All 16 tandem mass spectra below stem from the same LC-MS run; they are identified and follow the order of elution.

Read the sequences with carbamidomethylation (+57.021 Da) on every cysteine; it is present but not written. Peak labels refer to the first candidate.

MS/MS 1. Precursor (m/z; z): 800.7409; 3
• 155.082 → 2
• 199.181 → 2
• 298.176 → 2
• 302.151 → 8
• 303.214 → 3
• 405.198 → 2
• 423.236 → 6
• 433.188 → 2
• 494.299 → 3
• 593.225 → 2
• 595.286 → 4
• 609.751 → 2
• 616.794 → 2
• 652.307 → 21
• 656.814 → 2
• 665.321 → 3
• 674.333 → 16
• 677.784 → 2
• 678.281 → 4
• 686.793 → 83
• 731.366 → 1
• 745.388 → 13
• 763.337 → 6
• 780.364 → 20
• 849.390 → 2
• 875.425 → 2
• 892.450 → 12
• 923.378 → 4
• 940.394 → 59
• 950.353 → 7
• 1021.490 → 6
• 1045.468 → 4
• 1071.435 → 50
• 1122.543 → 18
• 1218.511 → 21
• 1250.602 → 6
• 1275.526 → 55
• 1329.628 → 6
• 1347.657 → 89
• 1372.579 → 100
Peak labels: 1347.657 -> y11 | 1122.543 -> y9 | 674.333 -> y11^2 | 745.388 -> y6 | 892.450 -> y7 | 1021.490 -> y8 | 1250.602 -> y10 | 303.214 -> y2 | 665.321 -> y11-18^2 | 298.176 -> int(PVT) | 616.794 -> y10-18^2 | 875.425 -> y7-17
Leading candidate: EANNPVTLTIPQTEFPTEDKR 0.90
Protein match: SAG-related sequence SRS12B (TGRH88_020900, Q1JSB5)
Position in protein: 294-314
Probable second peptide in the scan: IIPGFMCQGGDFTR (2+), giving 423.236 -> y3 | 595.286 -> y5 | 652.307 -> y6 | 780.364 -> y7 | 940.394 -> y8 | 1071.435 -> y9 | 1218.511 -> y10 | 1275.526 -> y11 | 1372.579 -> y12

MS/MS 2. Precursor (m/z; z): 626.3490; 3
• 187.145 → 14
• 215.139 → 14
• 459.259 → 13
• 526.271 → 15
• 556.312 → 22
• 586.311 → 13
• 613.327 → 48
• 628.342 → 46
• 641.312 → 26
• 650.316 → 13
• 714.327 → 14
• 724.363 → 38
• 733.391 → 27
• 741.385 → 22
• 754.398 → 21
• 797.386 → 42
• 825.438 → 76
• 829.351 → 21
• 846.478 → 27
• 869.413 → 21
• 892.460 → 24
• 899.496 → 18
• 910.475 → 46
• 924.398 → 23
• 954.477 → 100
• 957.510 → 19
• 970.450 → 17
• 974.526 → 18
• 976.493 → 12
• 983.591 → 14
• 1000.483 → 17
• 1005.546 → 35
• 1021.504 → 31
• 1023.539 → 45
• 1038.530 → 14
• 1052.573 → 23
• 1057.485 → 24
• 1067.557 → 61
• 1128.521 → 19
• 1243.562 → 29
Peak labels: 613.327 -> y7 | 910.475 -> b8 | 724.363 -> y8-17 | 1005.546 -> b9-18 | 892.460 -> b8-18 | 556.312 -> y6 | 741.385 -> y8 | 459.259 -> y5
Leading candidate: YALQHPLSLIQGPPGTGK 0.90

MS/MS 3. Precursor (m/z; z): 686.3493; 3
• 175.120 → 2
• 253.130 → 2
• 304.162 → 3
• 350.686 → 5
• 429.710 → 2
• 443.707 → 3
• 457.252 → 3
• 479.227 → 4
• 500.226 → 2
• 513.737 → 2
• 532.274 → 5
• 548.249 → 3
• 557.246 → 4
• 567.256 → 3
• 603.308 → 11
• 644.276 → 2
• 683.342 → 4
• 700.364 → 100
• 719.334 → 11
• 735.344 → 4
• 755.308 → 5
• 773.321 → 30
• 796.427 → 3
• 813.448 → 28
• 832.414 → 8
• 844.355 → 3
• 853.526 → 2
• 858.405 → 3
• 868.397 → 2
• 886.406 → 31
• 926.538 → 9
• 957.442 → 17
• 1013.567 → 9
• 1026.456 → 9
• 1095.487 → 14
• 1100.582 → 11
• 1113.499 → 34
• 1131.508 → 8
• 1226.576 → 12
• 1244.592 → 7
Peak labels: 700.364 -> y6 | 1113.499 -> b12-18 | 886.406 -> b9 | 773.321 -> b8 | 813.448 -> y7 | 957.442 -> b10 | 1226.576 -> b13-18 | 603.308 -> y5 | 926.538 -> y8 | 1026.456 -> b11-18 | 1013.567 -> y9 | 1131.508 -> b12 | 1244.592 -> b13 | 755.308 -> b8-18 | 350.686 -> y6^2 | 532.274 -> y4 | 479.227 -> b10^2 | 557.246 -> b6 | 683.342 -> y6-17 | 443.707 -> b9^2 | 796.427 -> y7-17 | 304.162 -> y2 | 868.397 -> b9-18 | 513.737 -> b11-18^2 | 644.276 -> b7 | 500.226 -> b5 | 175.120 -> y1
Leading candidate: SGAHFGSEIASSLLPAVEER 0.99
Protein match: Casein kinase II subunit beta (BN1205_019920, B9PID4)
Position in protein: 16-35

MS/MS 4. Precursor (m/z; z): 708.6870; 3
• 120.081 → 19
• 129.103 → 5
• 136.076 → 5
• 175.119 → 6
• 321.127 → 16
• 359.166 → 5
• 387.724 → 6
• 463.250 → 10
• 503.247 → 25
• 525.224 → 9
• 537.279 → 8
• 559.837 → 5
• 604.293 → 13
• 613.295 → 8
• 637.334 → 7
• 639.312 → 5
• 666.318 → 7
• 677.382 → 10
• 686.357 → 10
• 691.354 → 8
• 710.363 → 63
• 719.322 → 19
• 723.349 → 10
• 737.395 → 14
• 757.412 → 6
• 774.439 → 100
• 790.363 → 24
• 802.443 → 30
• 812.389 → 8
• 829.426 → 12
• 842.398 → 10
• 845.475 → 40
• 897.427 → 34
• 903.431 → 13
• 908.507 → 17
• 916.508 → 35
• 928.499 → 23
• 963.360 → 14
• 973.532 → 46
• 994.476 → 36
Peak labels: 774.439 -> y7 | 973.532 -> y10 | 845.475 -> y8 | 916.508 -> y9 | 790.363 -> b7-18 | 120.081 -> immonium F | 321.127 -> b2 | 677.382 -> y6 | 463.250 -> y4 | 757.412 -> y7-17 | 387.724 -> y7^2 | 129.103 -> y1-18
Leading candidate: (+42.01)-MFFPSVGGSGAAGAAPTLTSQK 0.90
Protein match: ATPase, AAA family domain-containing protein (BN1205_062690, B6KM09)
Position in protein: 1-22

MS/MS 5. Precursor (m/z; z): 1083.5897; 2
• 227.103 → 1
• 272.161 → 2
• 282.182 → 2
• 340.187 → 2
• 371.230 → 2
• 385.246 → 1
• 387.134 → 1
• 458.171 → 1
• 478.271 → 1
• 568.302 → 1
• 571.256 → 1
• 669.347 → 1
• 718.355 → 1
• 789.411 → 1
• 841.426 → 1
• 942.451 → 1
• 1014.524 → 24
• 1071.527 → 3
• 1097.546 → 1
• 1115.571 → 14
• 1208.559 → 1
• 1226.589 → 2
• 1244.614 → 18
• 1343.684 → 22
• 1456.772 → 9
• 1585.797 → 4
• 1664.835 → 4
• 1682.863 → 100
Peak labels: 1682.863 -> y15 | 1014.524 -> y9 | 1343.684 -> y12 | 1244.614 -> y11 | 1115.571 -> y10 | 1456.772 -> y13 | 1585.797 -> y14 | 371.230 -> b4 | 340.187 -> int(LPE) | 272.161 -> int(SLA) | 282.182 -> b3-18 | 385.246 -> int(SLAL) | 568.302 -> int(PEIVE) | 789.411 -> y7 | 227.103 -> int(PE) | 669.347 -> int(PEIVET)
Leading candidate: VSLALPEIVETPQAAEETLR 0.90
Protein match: DEAH-box RNA/DNA helicase, putative (BN1205_009850, B9QI34)
Position in protein: 1431-1450

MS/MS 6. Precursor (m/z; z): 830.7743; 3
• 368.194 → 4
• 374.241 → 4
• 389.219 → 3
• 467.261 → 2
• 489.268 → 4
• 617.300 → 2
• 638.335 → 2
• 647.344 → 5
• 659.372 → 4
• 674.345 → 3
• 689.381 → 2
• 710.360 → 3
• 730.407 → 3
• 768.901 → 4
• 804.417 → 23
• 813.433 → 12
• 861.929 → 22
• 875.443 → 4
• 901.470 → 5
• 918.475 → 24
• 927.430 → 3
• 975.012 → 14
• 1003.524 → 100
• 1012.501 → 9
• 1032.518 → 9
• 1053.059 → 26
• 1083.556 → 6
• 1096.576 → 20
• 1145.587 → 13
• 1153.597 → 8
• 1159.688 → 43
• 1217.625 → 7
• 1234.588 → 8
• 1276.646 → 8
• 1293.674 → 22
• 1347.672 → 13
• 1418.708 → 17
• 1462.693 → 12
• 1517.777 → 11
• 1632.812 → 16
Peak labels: 1003.524 -> y19^2 | 1053.059 -> y20^2 | 918.475 -> y17^2 | 804.417 -> y15^2 | 861.929 -> y16^2 | 1096.576 -> y21^2 | 975.012 -> y18^2 | 1153.597 -> y22^2 | 368.194 -> b4-18 | 768.901 -> y14^2 | 374.241 -> y3 | 659.372 -> y6 | 489.268 -> y4 | 730.407 -> y7 | 467.261 -> b5-18
Leading candidate: LANSVGLIDAGYRGEIMAAVDNIK 0.99
Protein match: Deoxyuridine 5'-triphosphate nucleotidohydrolase (BN1205_022400, B6KK00)
Position in protein: 85-108

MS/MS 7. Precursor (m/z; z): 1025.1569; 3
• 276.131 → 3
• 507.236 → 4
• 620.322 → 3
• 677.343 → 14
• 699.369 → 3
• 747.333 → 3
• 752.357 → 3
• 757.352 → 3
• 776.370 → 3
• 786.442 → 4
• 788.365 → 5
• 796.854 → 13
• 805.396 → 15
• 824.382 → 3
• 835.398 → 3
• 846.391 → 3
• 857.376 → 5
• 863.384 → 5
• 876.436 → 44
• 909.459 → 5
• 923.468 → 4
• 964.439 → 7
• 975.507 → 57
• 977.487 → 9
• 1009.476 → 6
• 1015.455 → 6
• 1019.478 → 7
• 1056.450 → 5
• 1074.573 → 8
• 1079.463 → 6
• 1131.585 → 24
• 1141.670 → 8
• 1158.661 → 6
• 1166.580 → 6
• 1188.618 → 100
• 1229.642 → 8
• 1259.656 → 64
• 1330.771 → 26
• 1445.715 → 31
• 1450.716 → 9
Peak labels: 1188.618 -> y13 | 1259.656 -> y14 | 975.507 -> y10 | 876.436 -> y9 | 1131.585 -> y12 | 805.396 -> y8 | 677.343 -> y7 | 1074.573 -> y11 | 1019.478 -> precursor-17^3 | 507.236 -> y5 | 620.322 -> y6
Leading candidate: QQQM(+15.99)AGGQHNFGGLGTWAGGVVAQGLSGMGR 0.90
Protein match: RNA recognition motif domain-containing protein (BN1205_015220, B9PGV5)
Position in protein: 291-321

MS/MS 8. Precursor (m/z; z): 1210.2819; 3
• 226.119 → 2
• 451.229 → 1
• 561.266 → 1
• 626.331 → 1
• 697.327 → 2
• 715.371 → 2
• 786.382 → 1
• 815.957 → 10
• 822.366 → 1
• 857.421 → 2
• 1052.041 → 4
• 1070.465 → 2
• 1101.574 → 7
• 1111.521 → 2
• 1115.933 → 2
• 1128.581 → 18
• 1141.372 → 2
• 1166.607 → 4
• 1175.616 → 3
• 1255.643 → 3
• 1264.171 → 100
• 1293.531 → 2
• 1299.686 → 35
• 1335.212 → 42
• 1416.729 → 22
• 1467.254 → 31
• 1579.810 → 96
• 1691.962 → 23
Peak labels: 1264.171 -> y23^2 | 1579.810 -> y29^2 | 1335.212 -> y25^2 | 1299.686 -> y24^2 | 1467.254 -> y27^2 | 1416.729 -> y26^2 | 1128.581 -> y32^3 | 815.957 -> y14^2 | 1101.574 -> y20^2 | 1052.041 -> y19^2 | 1255.643 -> y23-17^2 | 226.119 -> int(PQ) | 561.266 -> int(PQTYA) | 451.229 -> int(PGAPQ) | 626.331 -> y5
Leading candidate: NMPGAPQTYAAPVEVTQAGDYTVIVSSVRPWAPR 0.90
Protein match: Inhibitor of cysteine protease 1 (TGRH88_072490, A0A7J6K3P3)
Position in protein: 171-204

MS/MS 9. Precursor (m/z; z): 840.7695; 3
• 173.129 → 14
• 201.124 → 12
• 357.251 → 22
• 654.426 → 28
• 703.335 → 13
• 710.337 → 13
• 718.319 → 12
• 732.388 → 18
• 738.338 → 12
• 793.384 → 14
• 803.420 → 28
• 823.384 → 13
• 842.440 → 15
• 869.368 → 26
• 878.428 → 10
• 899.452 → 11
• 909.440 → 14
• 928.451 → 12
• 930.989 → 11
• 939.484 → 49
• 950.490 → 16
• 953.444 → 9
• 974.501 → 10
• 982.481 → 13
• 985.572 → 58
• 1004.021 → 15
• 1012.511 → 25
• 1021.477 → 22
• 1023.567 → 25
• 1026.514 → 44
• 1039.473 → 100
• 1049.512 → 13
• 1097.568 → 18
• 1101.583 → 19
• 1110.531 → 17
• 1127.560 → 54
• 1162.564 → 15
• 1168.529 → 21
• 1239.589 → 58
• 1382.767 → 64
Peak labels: 1382.767 -> y13 | 985.572 -> y9 | 654.426 -> y6 | 357.251 -> y3 | 1004.021 -> y18^2 | 982.481 -> b17^2
Leading candidate: VVEWFFSNEPGKDPSFPTVPIK 0.90
Protein match: Uncharacterized protein (BN1205_046245, V4ZKY3)
Position in protein: 278-299

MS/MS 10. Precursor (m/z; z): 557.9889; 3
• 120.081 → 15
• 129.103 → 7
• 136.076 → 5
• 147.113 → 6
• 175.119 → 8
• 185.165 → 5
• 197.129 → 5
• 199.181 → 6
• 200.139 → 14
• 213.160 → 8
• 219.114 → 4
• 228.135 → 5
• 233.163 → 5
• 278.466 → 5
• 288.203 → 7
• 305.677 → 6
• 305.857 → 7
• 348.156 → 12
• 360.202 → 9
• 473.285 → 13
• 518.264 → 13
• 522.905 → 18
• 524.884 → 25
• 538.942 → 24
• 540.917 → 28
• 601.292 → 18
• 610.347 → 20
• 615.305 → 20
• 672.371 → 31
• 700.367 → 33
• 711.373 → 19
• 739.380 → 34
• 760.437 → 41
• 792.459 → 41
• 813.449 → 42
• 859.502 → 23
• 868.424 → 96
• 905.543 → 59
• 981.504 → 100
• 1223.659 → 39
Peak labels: 813.449 -> b7 | 760.437 -> y6 | 700.367 -> b6 | 672.371 -> a6 | 859.502 -> y7 | 601.292 -> b5 | 129.103 -> y1-18 | 147.113 -> y1
Leading candidate: RDDLTVLVLNLCLK 0.90
Protein match: Splicing factor protein, putative (BN1205_096630, B6K8V1)
Position in protein: 215-228

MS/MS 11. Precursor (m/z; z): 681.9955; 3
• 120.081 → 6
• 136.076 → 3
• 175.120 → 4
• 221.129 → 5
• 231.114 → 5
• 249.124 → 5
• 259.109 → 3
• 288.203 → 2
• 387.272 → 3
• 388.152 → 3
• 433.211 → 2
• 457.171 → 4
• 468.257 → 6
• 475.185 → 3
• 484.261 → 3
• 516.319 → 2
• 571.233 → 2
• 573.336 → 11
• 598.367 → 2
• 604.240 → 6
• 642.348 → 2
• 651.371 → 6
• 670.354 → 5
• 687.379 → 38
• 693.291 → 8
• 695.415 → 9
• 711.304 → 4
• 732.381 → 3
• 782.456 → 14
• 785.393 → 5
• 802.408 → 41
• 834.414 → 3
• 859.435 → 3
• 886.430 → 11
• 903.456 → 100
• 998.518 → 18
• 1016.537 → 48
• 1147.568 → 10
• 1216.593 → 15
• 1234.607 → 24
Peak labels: 903.456 -> y8 | 1016.537 -> y9 | 802.408 -> y7 | 687.379 -> y6 | 1234.607 -> y11 | 998.518 -> y9-18 | 1216.593 -> y11-18 | 886.430 -> y8-17 | 573.336 -> y5 | 1147.568 -> y10 | 693.291 -> b6-18 | 120.081 -> immonium F | 249.124 -> a2 | 670.354 -> y6-17 | 711.304 -> b6 | 175.120 -> y1 | 475.185 -> b4-18 | 387.272 -> y3 | 388.152 -> b3-18 | 259.109 -> b2-18 | 288.203 -> y2 | 516.319 -> y4 | 433.211 -> int(SMLT)
Leading candidate: EFESFAVSMLTDNGEVLR 0.99
Protein match: Calcium-binding protein TgpCaBP (TGRH88_074190, A0A7J6K452)
Position in protein: 288-305

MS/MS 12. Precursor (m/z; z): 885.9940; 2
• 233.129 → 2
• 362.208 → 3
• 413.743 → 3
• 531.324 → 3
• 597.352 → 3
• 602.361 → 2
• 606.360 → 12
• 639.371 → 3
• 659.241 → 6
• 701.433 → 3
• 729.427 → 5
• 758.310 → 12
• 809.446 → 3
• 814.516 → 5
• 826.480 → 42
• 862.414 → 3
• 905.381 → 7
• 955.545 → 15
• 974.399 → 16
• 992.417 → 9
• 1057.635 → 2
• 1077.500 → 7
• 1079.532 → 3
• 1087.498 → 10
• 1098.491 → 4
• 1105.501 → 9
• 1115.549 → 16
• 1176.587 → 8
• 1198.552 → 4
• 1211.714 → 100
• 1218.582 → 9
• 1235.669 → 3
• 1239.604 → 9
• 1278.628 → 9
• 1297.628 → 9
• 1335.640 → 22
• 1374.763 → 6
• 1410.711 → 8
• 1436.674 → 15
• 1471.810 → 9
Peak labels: 1211.714 -> y12 | 606.360 -> y12^2 | 1471.810 -> y14 | 1374.763 -> y13 | 814.516 -> y7 | 701.433 -> y6 | 597.352 -> y12-18^2 | 1057.635 -> y10 | 602.361 -> y5
Leading candidate: LGEPYPGTAALVNLLSR 0.90
Probable second peptide in the scan: HGGEDYVFSLLTGYCEPPTGVSLR (3+), giving 531.324 -> y5 | 659.241 -> b6 | 729.427 -> y7 | 758.310 -> b7 | 826.480 -> y8 | 905.381 -> b8 | 992.417 -> b9 | 1105.501 -> b10 | 1115.549 -> y10 | 1218.582 -> b11 | 1335.640 -> y12 | 1436.674 -> y13

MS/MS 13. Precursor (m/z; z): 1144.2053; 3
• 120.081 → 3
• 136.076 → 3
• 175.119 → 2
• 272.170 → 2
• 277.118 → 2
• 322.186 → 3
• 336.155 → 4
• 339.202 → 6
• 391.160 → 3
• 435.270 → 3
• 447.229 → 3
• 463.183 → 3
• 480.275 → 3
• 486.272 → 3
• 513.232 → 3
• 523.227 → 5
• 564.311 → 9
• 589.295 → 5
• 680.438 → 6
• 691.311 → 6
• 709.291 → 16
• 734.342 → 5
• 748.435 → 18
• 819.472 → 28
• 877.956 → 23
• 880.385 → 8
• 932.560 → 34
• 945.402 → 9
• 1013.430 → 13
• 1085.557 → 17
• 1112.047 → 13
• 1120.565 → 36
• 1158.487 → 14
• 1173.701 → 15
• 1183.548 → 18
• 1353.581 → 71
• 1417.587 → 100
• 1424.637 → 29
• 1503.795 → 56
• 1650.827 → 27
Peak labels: 1503.795 -> y14 | 1120.565 -> y21^2 | 932.560 -> y8 | 819.472 -> y7 | 877.956 -> y16^2 | 748.435 -> y6 | 1173.701 -> y10 | 1112.047 -> y21-17^2 | 564.311 -> y4 | 339.202 -> y5^2 | 322.186 -> y2 | 120.081 -> immonium F | 391.160 -> int(FEN) | 435.270 -> y3 | 175.119 -> y1
Leading candidate: GDFENEGNEAQATANQHNGSADQLLAAIEIFR 0.90

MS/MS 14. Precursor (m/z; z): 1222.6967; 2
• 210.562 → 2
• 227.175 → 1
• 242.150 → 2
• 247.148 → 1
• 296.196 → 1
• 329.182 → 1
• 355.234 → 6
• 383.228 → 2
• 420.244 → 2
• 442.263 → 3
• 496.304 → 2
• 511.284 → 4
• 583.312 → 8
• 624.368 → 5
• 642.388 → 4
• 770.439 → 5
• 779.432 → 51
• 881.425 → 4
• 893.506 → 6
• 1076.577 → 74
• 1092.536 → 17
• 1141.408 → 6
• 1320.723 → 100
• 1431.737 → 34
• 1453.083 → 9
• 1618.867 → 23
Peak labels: 1320.723 -> y12 | 779.432 -> y7 | 1431.737 -> y13-17 | 1618.867 -> y15 | 583.312 -> y5 | 355.234 -> b3 | 893.506 -> y17-17^2 | 624.368 -> b6-18 | 642.388 -> b6 | 442.263 -> int(LQIS) | 420.244 -> y4 | 242.150 -> int(LQ) | 329.182 -> int(QIS) | 227.175 -> b2
Leading candidate: ILQISSLAGLQPFPSLPVYSSVK 0.90
Protein match: Oxidoreductase, short chain dehydrogenase/reductase family protein (BN1205_023850, B6KJP0)
Position in protein: 186-208

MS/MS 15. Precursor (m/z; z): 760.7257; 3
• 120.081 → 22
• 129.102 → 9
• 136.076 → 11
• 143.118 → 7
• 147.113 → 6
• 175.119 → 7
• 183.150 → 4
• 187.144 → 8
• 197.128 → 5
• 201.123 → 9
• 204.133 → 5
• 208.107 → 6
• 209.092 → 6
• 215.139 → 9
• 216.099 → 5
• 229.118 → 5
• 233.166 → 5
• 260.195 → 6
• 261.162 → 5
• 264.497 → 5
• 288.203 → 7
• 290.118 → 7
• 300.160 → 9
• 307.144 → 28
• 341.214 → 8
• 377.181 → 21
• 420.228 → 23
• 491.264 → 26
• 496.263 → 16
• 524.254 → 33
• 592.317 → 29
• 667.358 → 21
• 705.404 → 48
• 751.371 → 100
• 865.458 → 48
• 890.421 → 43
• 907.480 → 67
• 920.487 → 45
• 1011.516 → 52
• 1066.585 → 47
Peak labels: 751.371 -> b7-18 | 705.404 -> y6 | 865.458 -> b8-17 | 920.487 -> y8 | 524.254 -> b5-17 | 592.317 -> y5 | 307.144 -> y2 | 491.264 -> y4 | 420.228 -> y3 | 120.081 -> immonium F | 377.181 -> b4-17 | 215.139 -> int(LT) | 129.102 -> y1-18 | 201.123 -> int(LD-28) | 187.144 -> int(LT-28) | 290.118 -> y2-17 | 208.107 -> b2-18 | 209.092 -> b2-17 | 147.113 -> y1 | 233.166 -> int(FL-28) | 197.128 -> int(LT-18) | 229.118 -> int(LD) | 261.162 -> int(FL) | 216.099 -> int(SQ)
Leading candidate: QPPAFLDLFTETSQLTALCK 0.90

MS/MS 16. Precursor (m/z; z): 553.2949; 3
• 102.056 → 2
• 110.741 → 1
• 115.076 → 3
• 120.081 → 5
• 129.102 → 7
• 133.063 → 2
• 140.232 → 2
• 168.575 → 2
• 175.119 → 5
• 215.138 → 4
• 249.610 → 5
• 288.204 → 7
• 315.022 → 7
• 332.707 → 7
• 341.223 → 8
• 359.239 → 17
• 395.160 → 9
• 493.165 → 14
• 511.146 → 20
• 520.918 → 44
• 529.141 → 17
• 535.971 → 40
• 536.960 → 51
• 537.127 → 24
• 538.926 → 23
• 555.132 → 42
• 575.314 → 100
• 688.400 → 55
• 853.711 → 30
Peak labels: 575.314 -> y5 | 688.400 -> y6 | 359.239 -> y3 | 288.204 -> y2 | 129.102 -> a2 | 175.119 -> y1 | 102.056 -> immonium E
Leading candidate: GVEEEALELLSEALR 0.90

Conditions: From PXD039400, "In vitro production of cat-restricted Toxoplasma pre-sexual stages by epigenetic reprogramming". The study's record names Homo sapiens and Toxoplasma gondii RH. The sample: strain: RH AP2XII-1 mAID / AP2XI-2 mAID; material: infected human foreskin fibroblast cells; genotype: AP2XII-1 and AP2XI-2 conditional double knockdown (auxin-inducible degron); treatment: indole-3-acetic acid (AP2 depletion); time: 48 h; medium: DMEM with 10% fetal bovine serum. The peptides result from digestion with trypsin. Run on Q Exactive HF.